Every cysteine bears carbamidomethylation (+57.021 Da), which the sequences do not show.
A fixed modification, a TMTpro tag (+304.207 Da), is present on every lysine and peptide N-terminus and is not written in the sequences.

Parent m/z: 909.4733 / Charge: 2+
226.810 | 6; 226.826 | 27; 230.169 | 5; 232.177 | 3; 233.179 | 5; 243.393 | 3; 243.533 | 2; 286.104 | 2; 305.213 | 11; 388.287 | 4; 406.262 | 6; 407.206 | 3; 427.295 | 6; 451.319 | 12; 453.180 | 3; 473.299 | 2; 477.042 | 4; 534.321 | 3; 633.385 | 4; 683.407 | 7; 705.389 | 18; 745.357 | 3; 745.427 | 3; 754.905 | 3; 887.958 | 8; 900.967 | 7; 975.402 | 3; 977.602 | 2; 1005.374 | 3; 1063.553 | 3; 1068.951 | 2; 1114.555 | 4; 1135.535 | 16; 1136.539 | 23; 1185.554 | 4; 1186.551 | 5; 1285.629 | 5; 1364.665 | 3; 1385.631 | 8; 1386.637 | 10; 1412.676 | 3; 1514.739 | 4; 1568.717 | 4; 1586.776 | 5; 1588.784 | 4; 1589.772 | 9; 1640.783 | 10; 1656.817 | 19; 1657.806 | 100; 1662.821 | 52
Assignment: TQVSMFDMTK and a sodium ion in place of a proton (+21.982 Da), position not fixed by the fragments
Certainty: 0.40
Also possible: something else 0.60
Observed mass: 1816.932 Da
Ions assigned: 305.21: whole tag, 406.26: b1, 451.32: y1, 534.32: b2, 633.39: b3, 683.41: y3, 1135.54: b7, 1136.54: b7 13C, 1185.55: y7, 1186.55: y7 13C, 1412.68: y9

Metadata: Digestion: trypsin. Mass spectrometer: Orbitrap Fusion Lumos.